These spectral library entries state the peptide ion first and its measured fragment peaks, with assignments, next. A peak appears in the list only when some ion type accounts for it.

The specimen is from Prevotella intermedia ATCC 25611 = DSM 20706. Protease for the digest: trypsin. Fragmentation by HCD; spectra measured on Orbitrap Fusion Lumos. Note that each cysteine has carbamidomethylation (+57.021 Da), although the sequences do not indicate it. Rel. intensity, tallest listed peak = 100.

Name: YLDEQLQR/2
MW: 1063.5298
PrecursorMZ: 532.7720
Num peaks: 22
86.097 17 imm(L/I)
101.071 1 imm(Q)
136.077 80 imm(Y)
175.120 9 y1
229.120 2 int LD
245.079 2 int DE
249.162 60 a2
277.157 10 b2
286.153 3 y2-NH3
303.180 5 y2
373.139 3 int DEQ
392.185 5 b3
416.265 7 y3
486.224 1 int LDEQ
527.298 2 y4-NH3
544.325 12 y4
655.358 3 y5-H2O
673.369 20 y5
770.387 3 y6-H2O
771.374 4 y6-NH3
788.396 100 y6
901.481 21 y7
Certainty: 99%